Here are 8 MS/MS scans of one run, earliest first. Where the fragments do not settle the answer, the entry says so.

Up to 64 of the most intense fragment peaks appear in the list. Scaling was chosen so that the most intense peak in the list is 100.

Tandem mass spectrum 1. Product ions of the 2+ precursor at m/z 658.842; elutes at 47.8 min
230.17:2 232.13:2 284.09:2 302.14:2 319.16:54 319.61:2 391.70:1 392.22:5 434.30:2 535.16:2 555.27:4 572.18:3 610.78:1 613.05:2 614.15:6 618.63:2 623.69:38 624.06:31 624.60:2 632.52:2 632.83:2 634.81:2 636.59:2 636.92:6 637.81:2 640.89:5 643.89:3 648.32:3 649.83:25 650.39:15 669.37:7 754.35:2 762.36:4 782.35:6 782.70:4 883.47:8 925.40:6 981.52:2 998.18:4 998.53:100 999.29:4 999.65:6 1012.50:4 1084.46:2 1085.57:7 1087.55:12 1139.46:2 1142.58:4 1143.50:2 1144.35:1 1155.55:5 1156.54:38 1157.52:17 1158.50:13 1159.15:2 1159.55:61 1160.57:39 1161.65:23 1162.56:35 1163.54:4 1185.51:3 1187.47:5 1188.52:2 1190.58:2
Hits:
* [+304.2071]-SYNLTDSGR (99%)
Mods: a TMTpro tag on the N-terminus | Explained intensity: 36% | Species: Streptomyces formicae | Observed mass: 1315.669 Da
Peak annotations:
230.17 2 unassigned
232.13 2 y2
284.09 2 unassigned
302.14 2 y3-NH3
319.16 54 y3
319.61 2 unassigned
391.70 1 unassigned
392.22 5 b1
434.30 2 unassigned
535.16 2 unassigned
555.27 4 b2
572.18 3 unassigned
610.78 1 unassigned
613.05 2 unassigned
614.15 6 unassigned
618.63 2 unassigned
623.69 38 unassigned
624.06 31 unassigned
624.60 2 unassigned
632.52 2 unassigned
632.83 2 unassigned
634.81 2 unassigned
636.59 2 unassigned
636.92 6 unassigned
637.81 2 unassigned
640.89 5 unassigned
643.89 3 unassigned
648.32 3 y6
649.83 25 p-H2O++
650.39 15 unassigned
669.37 7 b3
754.35 2 unassigned
762.36 4 y7
782.35 6 b4
782.70 4 unassigned
883.47 8 b5
925.40 6 y8
981.52 2 b6-NH3
998.18 4 unassigned
998.53 100 b6
999.29 4 unassigned
999.65 6 unassigned
1012.50 4 unassigned
1084.46 2 unassigned
1085.57 7 b7
1087.55 12 unassigned
1139.46 2 unassigned
1142.58 4 b8
1143.50 2 b8 M+1
1144.35 1 unassigned
1155.55 5 unassigned
1156.54 38 unassigned
1157.52 17 unassigned
1158.50 13 unassigned
1159.15 2 unassigned
1159.55 61 unassigned
1160.57 39 unassigned
1161.65 23 unassigned
1162.56 35 unassigned
1163.54 4 unassigned
1185.51 3 unassigned
1187.47 5 unassigned
1188.52 2 unassigned
1190.58 2 unassigned

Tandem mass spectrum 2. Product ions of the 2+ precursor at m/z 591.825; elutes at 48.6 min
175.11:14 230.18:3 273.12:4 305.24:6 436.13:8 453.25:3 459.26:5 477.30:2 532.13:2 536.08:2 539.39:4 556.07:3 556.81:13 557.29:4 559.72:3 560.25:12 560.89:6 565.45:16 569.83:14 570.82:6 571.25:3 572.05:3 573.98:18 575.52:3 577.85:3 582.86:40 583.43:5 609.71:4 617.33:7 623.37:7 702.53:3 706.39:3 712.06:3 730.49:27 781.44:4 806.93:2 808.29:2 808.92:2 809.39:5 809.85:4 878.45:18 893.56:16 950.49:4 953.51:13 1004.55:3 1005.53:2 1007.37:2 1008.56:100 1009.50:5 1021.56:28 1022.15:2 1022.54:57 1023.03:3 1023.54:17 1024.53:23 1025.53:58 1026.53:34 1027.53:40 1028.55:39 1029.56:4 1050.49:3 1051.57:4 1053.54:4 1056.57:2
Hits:
* [+304.2071]-PGTGIYDR (99%)
Mods: a TMTpro tag on the N-terminus | Explained intensity: 33% | Species: Streptomyces formicae | Observed mass: 1181.635 Da
Peak annotations:
175.11 14 y1
230.18 3 unassigned
273.12 4 y2-NH3
305.24 6 unassigned
436.13 8 y3-NH3
453.25 3 y3
459.26 5 b2
477.30 2 unassigned
532.13 2 unassigned
536.08 2 unassigned
539.39 4 unassigned
556.07 3 unassigned
556.81 13 unassigned
557.29 4 unassigned
559.72 3 unassigned
560.25 12 b3
560.89 6 unassigned
565.45 16 unassigned
569.83 14 unassigned
570.82 6 unassigned
571.25 3 unassigned
572.05 3 unassigned
573.98 18 unassigned
575.52 3 unassigned
577.85 3 unassigned
582.86 40 p-H2O++
583.43 5 unassigned
609.71 4 unassigned
617.33 7 b4
623.37 7 y5
702.53 3 unassigned
706.39 3 y6-H2O
712.06 3 unassigned
730.49 27 b5
781.44 4 y7
806.93 2 unassigned
808.29 2 unassigned
808.92 2 unassigned
809.39 5 unassigned
809.85 4 unassigned
878.45 18 unassigned
893.56 16 b6
950.49 4 unassigned
953.51 13 unassigned
1004.55 3 unassigned
1005.53 2 unassigned
1007.37 2 unassigned
1008.56 100 b7
1009.50 5 b7 M+1
1021.56 28 unassigned
1022.15 2 unassigned
1022.54 57 unassigned
1023.03 3 unassigned
1023.54 17 unassigned
1024.53 23 unassigned
1025.53 58 unassigned
1026.53 34 unassigned
1027.53 40 unassigned
1028.55 39 unassigned
1029.56 4 unassigned
1050.49 3 unassigned
1051.57 4 unassigned
1053.54 4 unassigned
1056.57 2 unassigned

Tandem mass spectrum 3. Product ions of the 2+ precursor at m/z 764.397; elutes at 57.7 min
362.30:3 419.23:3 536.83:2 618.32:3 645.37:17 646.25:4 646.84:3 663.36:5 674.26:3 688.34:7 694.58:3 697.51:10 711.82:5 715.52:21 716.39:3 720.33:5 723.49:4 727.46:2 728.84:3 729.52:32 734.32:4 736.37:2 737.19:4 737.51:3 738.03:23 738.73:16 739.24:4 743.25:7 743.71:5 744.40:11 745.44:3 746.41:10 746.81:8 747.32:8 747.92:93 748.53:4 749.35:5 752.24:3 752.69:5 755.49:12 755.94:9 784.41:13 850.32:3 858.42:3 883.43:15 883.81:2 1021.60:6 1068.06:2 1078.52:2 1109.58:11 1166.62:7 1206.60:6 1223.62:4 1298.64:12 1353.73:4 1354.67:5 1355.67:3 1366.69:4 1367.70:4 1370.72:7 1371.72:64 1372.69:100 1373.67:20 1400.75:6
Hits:
* [+304.2071]-GGPEVGGYGQFR (90%)
Mods: a TMTpro tag on the N-terminus | Explained intensity: 18% | Species: Streptomyces formicae | Observed mass: 1526.779 Da
Peak annotations:
362.30 3 b1
419.23 3 b2
536.83 2 unassigned
618.32 3 unassigned
645.37 17 b4
646.25 4 b4 M+1
646.84 3 unassigned
663.36 5 unassigned
674.26 3 unassigned
688.34 7 unassigned
694.58 3 unassigned
697.51 10 unassigned
711.82 5 unassigned
715.52 21 unassigned
716.39 3 unassigned
720.33 5 unassigned
723.49 4 unassigned
727.46 2 unassigned
728.84 3 unassigned
729.52 32 unassigned
734.32 4 unassigned
736.37 2 unassigned
737.19 4 unassigned
737.51 3 unassigned
738.03 23 unassigned
738.73 16 unassigned
739.24 4 unassigned
743.25 7 unassigned
743.71 5 unassigned
744.40 11 b5
745.44 3 b5 M+1
746.41 10 unassigned
746.81 8 unassigned
747.32 8 unassigned
747.92 93 unassigned
748.53 4 unassigned
749.35 5 unassigned
752.24 3 unassigned
752.69 5 unassigned
755.49 12 p-H2O++
755.94 9 unassigned
784.41 13 y7
850.32 3 unassigned
858.42 3 b7
883.43 15 y8
883.81 2 unassigned
1021.60 6 b8
1068.06 2 unassigned
1078.52 2 b9
1109.58 11 y10
1166.62 7 y11
1206.60 6 b10
1223.62 4 unassigned
1298.64 12 unassigned
1353.73 4 b11
1354.67 5 unassigned
1355.67 3 unassigned
1366.69 4 unassigned
1367.70 4 unassigned
1370.72 7 unassigned
1371.72 64 unassigned
1372.69 100 unassigned
1373.67 20 unassigned
1400.75 6 unassigned

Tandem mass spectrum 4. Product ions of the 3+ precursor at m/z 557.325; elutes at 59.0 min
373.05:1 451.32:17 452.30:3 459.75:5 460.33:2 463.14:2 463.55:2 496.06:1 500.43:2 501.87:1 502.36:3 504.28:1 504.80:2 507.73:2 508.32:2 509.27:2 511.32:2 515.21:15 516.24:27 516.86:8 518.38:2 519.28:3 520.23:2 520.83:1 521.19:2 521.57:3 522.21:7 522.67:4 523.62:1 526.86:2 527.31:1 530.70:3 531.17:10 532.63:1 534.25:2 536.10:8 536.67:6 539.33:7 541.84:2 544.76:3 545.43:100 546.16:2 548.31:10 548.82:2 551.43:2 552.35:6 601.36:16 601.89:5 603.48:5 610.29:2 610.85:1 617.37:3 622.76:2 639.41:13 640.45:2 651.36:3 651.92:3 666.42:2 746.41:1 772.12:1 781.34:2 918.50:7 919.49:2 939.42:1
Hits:
* [+304.2071]-NVVEGDISTK[+304.2071] (90%)
Mods: a TMTpro tag on the N-terminus and a TMTpro tag on K10 | Explained intensity: 28% | Species: Streptomyces formicae | Observed mass: 1668.953 Da
Peak annotations:
373.05 1 unassigned
451.32 17 y1
452.30 3 y1 M+1
459.75 5 b6++
460.33 2 unassigned
463.14 2 unassigned
463.55 2 unassigned
496.06 1 unassigned
500.43 2 unassigned
501.87 1 unassigned
502.36 3 unassigned
504.28 1 unassigned
504.80 2 unassigned
507.73 2 unassigned
508.32 2 unassigned
509.27 2 unassigned
511.32 2 unassigned
515.21 15 unassigned
516.24 27 b7++
516.86 8 unassigned
518.38 2 unassigned
519.28 3 unassigned
520.23 2 unassigned
520.83 1 unassigned
521.19 2 unassigned
521.57 3 unassigned
522.21 7 unassigned
522.67 4 unassigned
523.62 1 unassigned
526.86 2 unassigned
527.31 1 unassigned
530.70 3 unassigned
531.17 10 unassigned
532.63 1 unassigned
534.25 2 unassigned
536.10 8 unassigned
536.67 6 unassigned
539.33 7 unassigned
541.84 2 unassigned
544.76 3 unassigned
545.43 100 unassigned
546.16 2 unassigned
548.31 10 unassigned
548.82 2 unassigned
551.43 2 unassigned
552.35 6 y2
601.36 16 b9-H2O++
601.89 5 unassigned
603.48 5 unassigned
610.29 2 unassigned
610.85 1 unassigned
617.37 3 b3
622.76 2 unassigned
639.41 13 y3
640.45 2 y3 M+1
651.36 3 unassigned
651.92 3 unassigned
666.42 2 unassigned
746.41 1 unassigned
772.12 1 unassigned
781.34 2 unassigned
918.50 7 b6
919.49 2 b6 M+1
939.42 1 unassigned

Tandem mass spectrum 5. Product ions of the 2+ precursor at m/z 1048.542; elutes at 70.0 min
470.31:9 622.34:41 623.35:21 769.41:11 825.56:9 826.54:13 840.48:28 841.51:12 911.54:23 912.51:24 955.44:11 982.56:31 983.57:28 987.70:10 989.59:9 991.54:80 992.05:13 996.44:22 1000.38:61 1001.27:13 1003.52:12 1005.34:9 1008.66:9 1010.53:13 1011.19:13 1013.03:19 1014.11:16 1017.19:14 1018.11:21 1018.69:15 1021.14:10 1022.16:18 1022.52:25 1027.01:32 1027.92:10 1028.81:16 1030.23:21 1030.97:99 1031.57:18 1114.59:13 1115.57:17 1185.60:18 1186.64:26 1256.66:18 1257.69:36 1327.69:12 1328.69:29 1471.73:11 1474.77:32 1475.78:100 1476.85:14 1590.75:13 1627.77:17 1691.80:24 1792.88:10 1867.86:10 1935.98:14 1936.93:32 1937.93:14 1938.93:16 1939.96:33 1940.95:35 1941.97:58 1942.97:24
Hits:
* [+304.2071]-TTDFAAAC[+57.0215]EQAGVVVRP (90%)
Mods: a TMTpro tag on the N-terminus and carbamidomethylation on C8 | Explained intensity: 19% | Species: Streptomyces formicae | Observed mass: 2095.069 Da
Peak annotations:
470.31 9 y4
622.34 41 b3
623.35 21 b3 M+1
769.41 11 b4
825.56 9 y8
826.54 13 unassigned
840.48 28 b5
841.51 12 b5 M+1
911.54 23 b6
912.51 24 unassigned
955.44 11 unassigned
982.56 31 b7
983.57 28 unassigned
987.70 10 unassigned
989.59 9 unassigned
991.54 80 unassigned
992.05 13 unassigned
996.44 22 unassigned
1000.38 61 unassigned
1001.27 13 unassigned
1003.52 12 unassigned
1005.34 9 unassigned
1008.66 9 unassigned
1010.53 13 unassigned
1011.19 13 unassigned
1013.03 19 unassigned
1014.11 16 unassigned
1017.19 14 unassigned
1018.11 21 unassigned
1018.69 15 unassigned
1021.14 10 unassigned
1022.16 18 unassigned
1022.52 25 unassigned
1027.01 32 unassigned
1027.92 10 unassigned
1028.81 16 unassigned
1030.23 21 unassigned
1030.97 99 unassigned
1031.57 18 unassigned
1114.59 13 y10
1115.57 17 unassigned
1185.60 18 y11
1186.64 26 unassigned
1256.66 18 y12
1257.69 36 unassigned
1327.69 12 y13
1328.69 29 unassigned
1471.73 11 unassigned
1474.77 32 y14
1475.78 100 unassigned
1476.85 14 unassigned
1590.75 13 unassigned
1627.77 17 unassigned
1691.80 24 unassigned
1792.88 10 unassigned
1867.86 10 unassigned
1935.98 14 unassigned
1936.93 32 unassigned
1937.93 14 unassigned
1938.93 16 unassigned
1939.96 33 unassigned
1940.95 35 unassigned
1941.97 58 unassigned
1942.97 24 unassigned

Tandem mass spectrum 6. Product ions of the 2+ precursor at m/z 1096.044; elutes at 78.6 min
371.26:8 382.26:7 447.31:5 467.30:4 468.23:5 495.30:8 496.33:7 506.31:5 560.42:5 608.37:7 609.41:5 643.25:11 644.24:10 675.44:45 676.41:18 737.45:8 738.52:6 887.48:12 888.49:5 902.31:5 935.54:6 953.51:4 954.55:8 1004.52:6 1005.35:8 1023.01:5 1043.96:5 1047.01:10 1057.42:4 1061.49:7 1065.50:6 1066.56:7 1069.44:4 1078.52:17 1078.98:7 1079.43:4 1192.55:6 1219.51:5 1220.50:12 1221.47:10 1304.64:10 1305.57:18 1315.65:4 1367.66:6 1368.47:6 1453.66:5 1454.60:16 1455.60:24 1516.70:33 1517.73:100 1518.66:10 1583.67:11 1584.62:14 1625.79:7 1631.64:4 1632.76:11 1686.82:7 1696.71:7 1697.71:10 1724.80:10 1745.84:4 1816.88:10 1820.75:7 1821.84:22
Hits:
* [+304.2071]-AALDPDLWQSSGC[+57.0215]DPVR (65%)
Observed mass: 2190.073 Da
Peak annotations:
371.26 8 y3
382.26 7 unassigned
447.31 5 b2
467.30 4 unassigned
468.23 5 y4-H2O
495.30 8 unassigned
496.33 7 unassigned
506.31 5 unassigned
560.42 5 b3
608.37 7 unassigned
609.41 5 unassigned
643.25 11 unassigned
644.24 10 unassigned
675.44 45 b4
676.41 18 b4 M+1
737.45 8 unassigned
738.52 6 unassigned
887.48 12 b6
888.49 5 b6 M+1
902.31 5 unassigned
935.54 6 unassigned
953.51 4 unassigned
954.55 8 unassigned
1004.52 6 unassigned
1005.35 8 y9
1023.01 5 unassigned
1043.96 5 unassigned
1047.01 10 unassigned
1057.42 4 unassigned
1061.49 7 unassigned
1065.50 6 unassigned
1066.56 7 unassigned
1069.44 4 unassigned
1078.52 17 unassigned
1078.98 7 unassigned
1079.43 4 unassigned
1192.55 6 unassigned
1219.51 5 unassigned
1220.50 12 unassigned
1221.47 10 unassigned
1304.64 10 y11
1305.57 18 unassigned
1315.65 4 unassigned
1367.66 6 unassigned
1368.47 6 unassigned
1453.66 5 unassigned
1454.60 16 unassigned
1455.60 24 unassigned
1516.70 33 y13
1517.73 100 a12
1518.66 10 unassigned
1583.67 11 unassigned
1584.62 14 unassigned
1625.79 7 unassigned
1631.64 4 y14
1632.76 11 unassigned
1686.82 7 unassigned
1696.71 7 unassigned
1697.71 10 unassigned
1724.80 10 unassigned
1745.84 4 unassigned
1816.88 10 unassigned
1820.75 7 b14
1821.84 22 unassigned

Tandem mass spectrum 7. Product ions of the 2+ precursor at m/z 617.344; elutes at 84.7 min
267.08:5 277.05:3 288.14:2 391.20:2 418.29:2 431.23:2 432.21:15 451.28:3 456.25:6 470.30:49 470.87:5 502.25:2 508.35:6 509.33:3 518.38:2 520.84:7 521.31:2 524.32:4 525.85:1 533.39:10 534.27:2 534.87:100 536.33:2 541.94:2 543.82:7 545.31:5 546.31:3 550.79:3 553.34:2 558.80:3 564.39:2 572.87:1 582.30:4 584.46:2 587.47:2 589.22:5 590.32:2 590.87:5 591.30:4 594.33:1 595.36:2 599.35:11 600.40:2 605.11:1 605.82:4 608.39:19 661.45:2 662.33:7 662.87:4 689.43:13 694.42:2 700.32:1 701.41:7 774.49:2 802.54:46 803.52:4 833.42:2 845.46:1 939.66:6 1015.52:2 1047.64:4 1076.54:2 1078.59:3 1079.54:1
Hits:
* [+304.2071]-IDGVLHEF (99%)
Mods: a TMTpro tag on the N-terminus | Explained intensity: 64% | Species: Streptomyces formicae | Observed mass: 1232.673 Da
Peak annotations:
267.08 5 unassigned
277.05 3 unassigned
288.14 2 unassigned
391.20 2 unassigned
418.29 2 unassigned
431.23 2 unassigned
432.21 15 y3
451.28 3 unassigned
456.25 6 unassigned
470.30 49 b6++
470.87 5 unassigned
502.25 2 unassigned
508.35 6 unassigned
509.33 3 unassigned
518.38 2 unassigned
520.84 7 unassigned
521.31 2 unassigned
524.32 4 unassigned
525.85 1 unassigned
533.39 10 b2
534.27 2 b2 M+1
534.87 100 b7++
536.33 2 unassigned
541.94 2 unassigned
543.82 7 unassigned
545.31 5 y4
546.31 3 unassigned
550.79 3 unassigned
553.34 2 unassigned
558.80 3 unassigned
564.39 2 unassigned
572.87 1 unassigned
582.30 4 unassigned
584.46 2 unassigned
587.47 2 unassigned
589.22 5 unassigned
590.32 2 unassigned
590.87 5 unassigned
591.30 4 unassigned
594.33 1 unassigned
595.36 2 unassigned
599.35 11 unassigned
600.40 2 unassigned
605.11 1 unassigned
605.82 4 unassigned
608.39 19 p-H2O++
661.45 2 a4
662.33 7 unassigned
662.87 4 unassigned
689.43 13 b4
694.42 2 unassigned
700.32 1 unassigned
701.41 7 y6
774.49 2 unassigned
802.54 46 b5
803.52 4 b5 M+1
833.42 2 unassigned
845.46 1 unassigned
939.66 6 b6
1015.52 2 unassigned
1047.64 4 unassigned
1076.54 2 unassigned
1078.59 3 unassigned
1079.54 1 unassigned

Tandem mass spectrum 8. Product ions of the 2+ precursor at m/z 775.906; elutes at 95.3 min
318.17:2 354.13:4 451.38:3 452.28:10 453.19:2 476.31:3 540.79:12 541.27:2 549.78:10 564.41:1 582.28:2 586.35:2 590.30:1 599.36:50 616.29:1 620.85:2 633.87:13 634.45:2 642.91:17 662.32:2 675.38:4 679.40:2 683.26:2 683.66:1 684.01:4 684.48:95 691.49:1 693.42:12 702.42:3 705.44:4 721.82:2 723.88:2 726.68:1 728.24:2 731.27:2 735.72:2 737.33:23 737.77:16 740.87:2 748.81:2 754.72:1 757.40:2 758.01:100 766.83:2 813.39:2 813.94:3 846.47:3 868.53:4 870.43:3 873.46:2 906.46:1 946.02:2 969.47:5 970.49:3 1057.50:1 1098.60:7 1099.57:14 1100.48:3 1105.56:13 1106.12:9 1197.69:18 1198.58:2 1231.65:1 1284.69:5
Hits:
* [+304.2071]-FPGVYTEVSTF (90%)
Mods: a TMTpro tag on the N-terminus | Explained intensity: 17% | Observed mass: 1549.797 Da
Peak annotations:
318.17 2 unassigned
354.13 4 y3
451.38 3 unassigned
452.28 10 b1
453.19 2 unassigned
476.31 3 unassigned
540.79 12 unassigned
541.27 2 unassigned
549.78 10 unassigned
564.41 1 unassigned
582.28 2 y5
586.35 2 unassigned
590.30 1 unassigned
599.36 50 unassigned
616.29 1 unassigned
620.85 2 unassigned
633.87 13 unassigned
634.45 2 unassigned
642.91 17 unassigned
662.32 2 unassigned
675.38 4 unassigned
679.40 2 unassigned
683.26 2 y6
683.66 1 unassigned
684.01 4 unassigned
684.48 95 unassigned
691.49 1 unassigned
693.42 12 unassigned
702.42 3 unassigned
705.44 4 b4
721.82 2 unassigned
723.88 2 unassigned
726.68 1 unassigned
728.24 2 unassigned
731.27 2 unassigned
735.72 2 unassigned
737.33 23 unassigned
737.77 16 unassigned
740.87 2 unassigned
748.81 2 unassigned
754.72 1 unassigned
757.40 2 unassigned
758.01 100 unassigned
766.83 2 p-H2O++
813.39 2 unassigned
813.94 3 unassigned
846.47 3 y7
868.53 4 b5
870.43 3 unassigned
873.46 2 unassigned
906.46 1 unassigned
946.02 2 unassigned
969.47 5 b6
970.49 3 b6 M+1
1057.50 1 unassigned
1098.60 7 b7
1099.57 14 y10
1100.48 3 y10 M+1
1105.56 13 unassigned
1106.12 9 unassigned
1197.69 18 b8
1198.58 2 b8 M+1
1231.65 1 unassigned
1284.69 5 b9

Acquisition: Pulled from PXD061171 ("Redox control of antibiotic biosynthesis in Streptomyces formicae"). Taxonomy: Streptomyces formicae. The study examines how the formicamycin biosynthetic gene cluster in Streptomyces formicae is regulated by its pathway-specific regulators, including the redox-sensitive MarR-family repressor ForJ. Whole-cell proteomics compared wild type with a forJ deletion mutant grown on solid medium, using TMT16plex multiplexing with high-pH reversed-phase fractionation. Recorded for this sample: material: whole-cell biomass; medium: SFM agar; time: 5 days growth. Proteolytic enzyme: trypsin. Fragmentation: CID; instrument: Orbitrap Eclipse. Fragment tolerance: 0.5 m/z.